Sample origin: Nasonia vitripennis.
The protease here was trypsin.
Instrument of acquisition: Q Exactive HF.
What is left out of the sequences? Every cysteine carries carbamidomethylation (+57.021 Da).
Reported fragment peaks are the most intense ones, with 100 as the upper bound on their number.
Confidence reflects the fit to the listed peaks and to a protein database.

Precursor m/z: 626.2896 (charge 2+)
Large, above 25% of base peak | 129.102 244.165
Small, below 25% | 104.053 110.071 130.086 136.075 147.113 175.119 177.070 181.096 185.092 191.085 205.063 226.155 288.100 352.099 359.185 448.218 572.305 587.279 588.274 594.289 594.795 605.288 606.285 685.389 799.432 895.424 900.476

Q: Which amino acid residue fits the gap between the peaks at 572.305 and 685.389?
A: A difference of 113.084 is observed; it matches leucine or isoleucine (L/I), residue mass 113.084.

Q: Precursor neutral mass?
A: A neutral mass of 1250.565 Da follows from (m/z − 1.00728) × 2.

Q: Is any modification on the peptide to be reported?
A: Affirmative: oxidation on M1 and oxidation on M3.

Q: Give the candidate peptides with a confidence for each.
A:
  M[+15.9949]GM[+15.9949]TNLNVDPK | very high

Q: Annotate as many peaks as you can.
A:
y(1)	147.113
y(2)	244.165
y(5)	572.305
y(6)	685.389
y(7)	799.432
y(8)	900.476
b(2)	205.063
b(3)	352.099
y(1)-H2O	129.102
y(1)-NH3	130.086
y(2)-H2O	226.155
b(3)-CH4SO	288.100
a(2)	177.070
precursor-CH4SO^2+	594.289
M immonium	104.053
precursor-CH4SO^2+ iso1	594.795

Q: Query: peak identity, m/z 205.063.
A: At m/z 205.063: b(2), corresponding to the first 2 residues (MG), charge 1+.

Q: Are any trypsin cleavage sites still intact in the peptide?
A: No missed sites.